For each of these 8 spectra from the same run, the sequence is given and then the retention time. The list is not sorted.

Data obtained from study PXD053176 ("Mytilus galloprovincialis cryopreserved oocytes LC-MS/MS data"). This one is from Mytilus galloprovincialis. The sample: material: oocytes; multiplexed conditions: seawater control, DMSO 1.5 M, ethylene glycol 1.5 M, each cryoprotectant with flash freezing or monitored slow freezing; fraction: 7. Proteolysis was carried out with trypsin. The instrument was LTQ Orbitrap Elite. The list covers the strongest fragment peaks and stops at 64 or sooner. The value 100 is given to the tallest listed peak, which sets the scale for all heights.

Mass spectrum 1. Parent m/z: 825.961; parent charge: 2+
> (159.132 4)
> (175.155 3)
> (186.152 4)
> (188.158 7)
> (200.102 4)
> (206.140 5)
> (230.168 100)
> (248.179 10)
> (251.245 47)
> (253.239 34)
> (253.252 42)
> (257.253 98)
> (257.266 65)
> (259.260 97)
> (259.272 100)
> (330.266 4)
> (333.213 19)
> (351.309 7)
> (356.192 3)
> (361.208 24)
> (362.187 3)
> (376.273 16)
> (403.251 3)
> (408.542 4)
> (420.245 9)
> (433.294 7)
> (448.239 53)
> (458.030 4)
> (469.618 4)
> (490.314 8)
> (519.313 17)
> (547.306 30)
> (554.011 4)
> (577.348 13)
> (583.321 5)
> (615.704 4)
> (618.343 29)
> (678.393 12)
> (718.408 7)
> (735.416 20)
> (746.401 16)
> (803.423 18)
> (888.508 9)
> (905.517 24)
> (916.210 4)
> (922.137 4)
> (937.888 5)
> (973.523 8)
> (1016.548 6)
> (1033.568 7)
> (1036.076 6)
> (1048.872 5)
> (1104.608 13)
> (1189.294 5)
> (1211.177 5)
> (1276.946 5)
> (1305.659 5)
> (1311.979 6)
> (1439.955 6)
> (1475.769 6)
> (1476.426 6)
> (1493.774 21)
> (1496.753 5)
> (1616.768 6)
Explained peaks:
230.168: intact tag
333.213: a1
356.192: int VAQG
361.208: b1
376.273: y1
420.245: a2
433.294: y2
448.239: b2
490.314: y3
519.313: a3
547.306: b3
577.348: y4
618.343: b4
678.393: y5
718.408: a5
735.416: y6
746.401: b5
803.423: b6
905.517: y8
973.523: b8
1016.548: y9-NH3
1033.568: y9
1104.608: y10
What it could be: {"[+229.1629]-MSVAQGLGTSGGK[+229.1629]": "almost certain"}
tR = 98.0 min

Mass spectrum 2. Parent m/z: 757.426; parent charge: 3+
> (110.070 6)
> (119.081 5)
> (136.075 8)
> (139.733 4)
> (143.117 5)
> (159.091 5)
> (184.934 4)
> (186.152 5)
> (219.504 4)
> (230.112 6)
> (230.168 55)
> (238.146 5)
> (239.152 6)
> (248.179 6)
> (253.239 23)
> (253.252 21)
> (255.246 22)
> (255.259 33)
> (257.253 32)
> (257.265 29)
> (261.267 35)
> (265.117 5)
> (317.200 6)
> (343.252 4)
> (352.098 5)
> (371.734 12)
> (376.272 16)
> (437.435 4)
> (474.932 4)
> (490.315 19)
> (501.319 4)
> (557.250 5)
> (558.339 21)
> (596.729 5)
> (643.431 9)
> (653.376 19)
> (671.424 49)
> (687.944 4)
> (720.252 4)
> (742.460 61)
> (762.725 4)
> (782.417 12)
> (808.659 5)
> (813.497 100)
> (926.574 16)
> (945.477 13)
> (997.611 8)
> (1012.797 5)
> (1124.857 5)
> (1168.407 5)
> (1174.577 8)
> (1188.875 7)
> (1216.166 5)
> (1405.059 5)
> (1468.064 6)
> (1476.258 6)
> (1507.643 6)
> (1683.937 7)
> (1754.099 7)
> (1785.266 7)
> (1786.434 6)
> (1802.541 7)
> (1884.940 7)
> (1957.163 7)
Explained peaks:
136.075: imm Y
230.112: int TQ
230.168: intact tag
317.200: b1
376.272: y1
490.315: y2
501.319: b3
558.339: b4
643.431: a5
653.376: y3
671.424: b5
742.460: b6
782.417: y4
813.497: b7
926.574: b8
945.477: y5
997.611: b9
1174.577: y7
What it could be: {"[+229.1629]-SIAGLAALAVTQYEYNK[+229.1629]": "almost certain"}
tR = 175.4 min

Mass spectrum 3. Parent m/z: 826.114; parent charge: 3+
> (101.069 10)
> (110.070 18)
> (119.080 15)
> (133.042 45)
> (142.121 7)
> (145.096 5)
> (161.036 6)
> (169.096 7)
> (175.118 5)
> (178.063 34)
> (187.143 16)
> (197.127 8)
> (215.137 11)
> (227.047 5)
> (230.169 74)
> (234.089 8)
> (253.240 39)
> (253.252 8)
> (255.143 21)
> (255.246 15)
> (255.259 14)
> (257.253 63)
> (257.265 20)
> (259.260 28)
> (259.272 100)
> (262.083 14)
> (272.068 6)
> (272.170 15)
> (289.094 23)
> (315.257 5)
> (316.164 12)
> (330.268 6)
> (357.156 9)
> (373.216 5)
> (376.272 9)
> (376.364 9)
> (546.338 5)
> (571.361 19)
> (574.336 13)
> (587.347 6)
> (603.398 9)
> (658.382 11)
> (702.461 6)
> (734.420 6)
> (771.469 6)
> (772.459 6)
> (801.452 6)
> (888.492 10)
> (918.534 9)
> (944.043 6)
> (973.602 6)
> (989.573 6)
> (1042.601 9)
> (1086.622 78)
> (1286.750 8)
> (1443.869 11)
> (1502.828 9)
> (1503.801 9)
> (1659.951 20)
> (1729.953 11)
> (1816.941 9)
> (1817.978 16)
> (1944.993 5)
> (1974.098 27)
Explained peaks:
101.069: imm Q
133.042: imm C(cam)
175.118: y1
187.143: a2
197.127: b2-H2O
215.137: b2
230.169: intact tag
255.143: y2-NH3
272.170: y2
316.164: int PAF
357.156: b3-H2O
373.216: y3
574.336: int SEK[+229.1629]
587.347: y5
658.382: y6
771.469: y7
918.534: y8
944.043: y16++
989.573: y9
1086.622: y10
1443.869: y11
1659.951: y13
1974.098: y17
What it could be: {"ITC[+57.0215]QSGGISEK[+229.1629]PAFLATLTPR": "almost certain"}
tR = 126.5 min

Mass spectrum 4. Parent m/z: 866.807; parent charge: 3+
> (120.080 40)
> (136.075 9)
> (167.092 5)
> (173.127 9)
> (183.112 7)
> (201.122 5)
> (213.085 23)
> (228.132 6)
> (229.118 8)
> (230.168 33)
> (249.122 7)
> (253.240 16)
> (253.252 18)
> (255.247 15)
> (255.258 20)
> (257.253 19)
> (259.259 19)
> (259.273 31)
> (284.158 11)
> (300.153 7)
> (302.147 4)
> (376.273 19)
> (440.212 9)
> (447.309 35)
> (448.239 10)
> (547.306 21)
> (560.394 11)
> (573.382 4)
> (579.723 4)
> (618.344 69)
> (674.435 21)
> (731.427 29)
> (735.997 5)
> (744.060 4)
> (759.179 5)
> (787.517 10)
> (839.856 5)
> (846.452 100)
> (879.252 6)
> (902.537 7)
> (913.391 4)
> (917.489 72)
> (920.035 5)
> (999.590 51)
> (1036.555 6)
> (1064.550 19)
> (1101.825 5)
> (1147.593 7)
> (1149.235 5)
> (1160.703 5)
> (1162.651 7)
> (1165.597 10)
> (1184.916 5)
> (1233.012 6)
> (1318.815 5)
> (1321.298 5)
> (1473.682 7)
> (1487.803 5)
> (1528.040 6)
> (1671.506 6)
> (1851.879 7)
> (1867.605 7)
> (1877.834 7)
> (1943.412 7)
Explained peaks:
120.080: imm F
136.075: imm Y
173.127: int TV-CO
183.112: int TV-H2O
201.122: int TV
213.085: int PD
228.132: int IN
229.118: int IN[+0.9840]
230.168: intact tag
249.122: int FT
300.153: int AIN[+0.9840]
376.273: y1
440.212: int PDIN
447.309: y2
448.239: b2
547.306: b3
560.394: y3
618.344: b4
674.435: y4
731.427: b5
787.517: y5
846.452: b6
902.537: y6
917.489: b7
999.590: y7
1036.555: a8
1064.550: b8
1147.593: b9-H2O
1162.651: y8
1165.597: b9
What it could be: {"[+229.1629]-MSVAIN[+0.9840]AFTVTAYPDINIAK[+229.1629]": "almost certain"}
tR = 186.2 min

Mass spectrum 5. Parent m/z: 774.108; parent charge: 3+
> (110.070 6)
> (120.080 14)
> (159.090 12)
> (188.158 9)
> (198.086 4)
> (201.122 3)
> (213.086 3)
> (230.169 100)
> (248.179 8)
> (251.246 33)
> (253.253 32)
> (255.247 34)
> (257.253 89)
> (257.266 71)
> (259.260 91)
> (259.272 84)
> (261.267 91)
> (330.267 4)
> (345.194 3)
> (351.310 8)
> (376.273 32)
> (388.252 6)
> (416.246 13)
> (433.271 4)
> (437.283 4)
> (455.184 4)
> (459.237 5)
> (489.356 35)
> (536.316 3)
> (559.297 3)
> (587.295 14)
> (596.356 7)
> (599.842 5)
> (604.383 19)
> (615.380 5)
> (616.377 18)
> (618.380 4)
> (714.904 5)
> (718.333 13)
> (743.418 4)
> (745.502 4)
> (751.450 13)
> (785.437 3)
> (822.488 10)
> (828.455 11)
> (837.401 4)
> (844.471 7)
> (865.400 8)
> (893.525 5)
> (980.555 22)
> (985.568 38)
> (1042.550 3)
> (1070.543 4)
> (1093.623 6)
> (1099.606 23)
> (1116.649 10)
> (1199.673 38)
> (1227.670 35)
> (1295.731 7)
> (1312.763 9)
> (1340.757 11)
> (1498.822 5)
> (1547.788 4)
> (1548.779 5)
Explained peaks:
120.080: imm F
159.090: imm W
230.169: intact tag
376.273: y1
388.252: a1
416.246: b1
455.184: int PDNQ
489.356: y2
604.383: y3
745.502: a2
751.450: y4
785.437: b10++
822.488: y5
893.525: y6
980.555: y7
985.568: b4
1227.670: b6
1312.763: a7
1340.757: b7
1498.822: b9
What it could be: {"[+229.1629]-WK[+229.1629]PDNQISAAFDLK[+229.1629]": "almost certain"}
tR = 139.6 min

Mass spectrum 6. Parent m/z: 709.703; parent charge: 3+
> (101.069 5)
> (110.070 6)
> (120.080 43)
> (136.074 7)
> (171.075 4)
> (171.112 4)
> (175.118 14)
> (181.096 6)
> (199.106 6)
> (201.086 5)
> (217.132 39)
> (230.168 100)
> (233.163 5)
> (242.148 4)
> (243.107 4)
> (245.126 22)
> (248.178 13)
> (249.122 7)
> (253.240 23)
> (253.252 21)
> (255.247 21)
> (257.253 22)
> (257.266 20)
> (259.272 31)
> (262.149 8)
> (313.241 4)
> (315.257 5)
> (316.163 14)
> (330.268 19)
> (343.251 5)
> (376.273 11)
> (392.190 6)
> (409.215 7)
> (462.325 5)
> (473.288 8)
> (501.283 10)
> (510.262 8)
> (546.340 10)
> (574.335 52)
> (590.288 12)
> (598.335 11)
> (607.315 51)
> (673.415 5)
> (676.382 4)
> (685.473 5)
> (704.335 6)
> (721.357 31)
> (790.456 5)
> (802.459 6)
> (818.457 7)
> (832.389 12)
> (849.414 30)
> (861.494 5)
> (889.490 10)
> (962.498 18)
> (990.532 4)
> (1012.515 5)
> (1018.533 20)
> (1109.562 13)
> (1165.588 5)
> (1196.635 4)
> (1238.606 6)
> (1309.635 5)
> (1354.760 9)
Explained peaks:
101.069: imm Q
120.080: imm F
171.112: int PT-CO
175.118: y1
181.096: int PT-H2O
199.106: int PT
201.086: int AE
217.132: int PF-CO
230.168: intact tag
242.148: int LQ
243.107: int QN
245.126: int PF
249.122: int TF
262.149: y2
316.163: int PFA
392.190: y3-NH3
409.215: y3
473.288: int DK[+229.1629]
510.262: y4
546.340: a3
574.335: b3
590.288: y5-NH3
607.315: y5
673.415: int K[+229.1629]PFA
704.335: y6-NH3
721.357: y6
790.456: a5
818.457: b5
832.389: y7-NH3
849.414: y7
861.494: a6
889.490: b6
962.498: y8
990.532: a7
1018.533: b7
1109.562: y9
1238.606: y10
1309.635: y11
What it could be: {"TDK[+229.1629]PFAEFLQNPTFSR": "almost certain"}
tR = 139.2 min

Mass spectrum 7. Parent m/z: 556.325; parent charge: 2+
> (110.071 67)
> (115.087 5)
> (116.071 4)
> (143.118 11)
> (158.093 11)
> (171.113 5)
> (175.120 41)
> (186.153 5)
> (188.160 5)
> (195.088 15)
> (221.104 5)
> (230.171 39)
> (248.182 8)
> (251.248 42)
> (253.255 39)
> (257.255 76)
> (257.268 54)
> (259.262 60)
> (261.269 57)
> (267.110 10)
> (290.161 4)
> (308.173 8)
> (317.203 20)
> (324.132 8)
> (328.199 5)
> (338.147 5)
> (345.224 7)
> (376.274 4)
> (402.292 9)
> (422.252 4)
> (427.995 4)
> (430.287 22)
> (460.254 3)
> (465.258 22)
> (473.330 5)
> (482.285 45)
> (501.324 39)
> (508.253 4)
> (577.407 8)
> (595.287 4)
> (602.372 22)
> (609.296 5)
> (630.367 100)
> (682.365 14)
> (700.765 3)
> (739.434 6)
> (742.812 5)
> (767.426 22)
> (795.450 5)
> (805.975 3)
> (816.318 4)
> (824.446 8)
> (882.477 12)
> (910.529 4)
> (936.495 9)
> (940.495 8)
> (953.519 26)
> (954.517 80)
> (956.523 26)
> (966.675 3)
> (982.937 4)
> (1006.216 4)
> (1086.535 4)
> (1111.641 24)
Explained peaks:
110.071: imm H
158.093: y1-NH3
175.120: y1
230.171: intact tag
308.173: int HGL
317.203: b1
324.132: int EHG
328.199: y3-NH3
338.147: int AEH
345.224: y3
402.292: a2
430.287: b2
465.258: y4-NH3
473.330: a3
482.285: y4
501.324: b3
602.372: a4
630.367: b4
682.365: y6
739.434: a5
767.426: b5
795.450: y7
824.446: b6
1111.641: precursor
What it could be: {"[+229.1629]-SLAEHGLR": "highly likely"}
tR = 55.9 min

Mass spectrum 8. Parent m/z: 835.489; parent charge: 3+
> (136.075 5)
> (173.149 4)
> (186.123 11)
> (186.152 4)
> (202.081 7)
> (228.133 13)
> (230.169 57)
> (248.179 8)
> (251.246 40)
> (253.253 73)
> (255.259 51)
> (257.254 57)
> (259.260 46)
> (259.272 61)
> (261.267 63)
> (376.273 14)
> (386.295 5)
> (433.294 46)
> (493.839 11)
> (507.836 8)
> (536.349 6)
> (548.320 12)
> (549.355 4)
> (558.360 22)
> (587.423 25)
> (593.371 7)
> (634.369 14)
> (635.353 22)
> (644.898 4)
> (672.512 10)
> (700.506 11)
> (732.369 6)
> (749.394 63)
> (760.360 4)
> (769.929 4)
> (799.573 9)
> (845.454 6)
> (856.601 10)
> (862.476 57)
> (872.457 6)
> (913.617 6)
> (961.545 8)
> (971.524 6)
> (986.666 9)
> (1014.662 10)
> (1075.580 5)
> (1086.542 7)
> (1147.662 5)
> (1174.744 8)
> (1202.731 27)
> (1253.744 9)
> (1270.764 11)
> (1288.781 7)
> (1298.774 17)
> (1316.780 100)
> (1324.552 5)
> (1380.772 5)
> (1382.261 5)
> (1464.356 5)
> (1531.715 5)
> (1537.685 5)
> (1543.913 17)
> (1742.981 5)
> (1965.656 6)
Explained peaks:
202.081: int SN
228.133: int NI
230.169: intact tag
376.273: y1
433.294: y2
507.836: b6++
548.320: y3
549.355: b7-H2O++
558.360: b7++
587.423: b1
635.353: y4
672.512: a2
700.506: b2
732.369: y5-NH3
749.394: y5
799.573: b3
845.454: y6-NH3
856.601: b4
862.476: y6
913.617: b5
961.545: y7
986.666: a6
1014.662: b6
1075.580: y8
1174.744: a8
1202.731: b8
1298.774: b9-H2O
1316.780: b9
1543.913: b11
What it could be: {"[+229.1629]-K[+229.1629]IVGGTTSNINVLNSN[+0.9840]GK[+229.1629]": "almost certain"}
tR = 107.7 min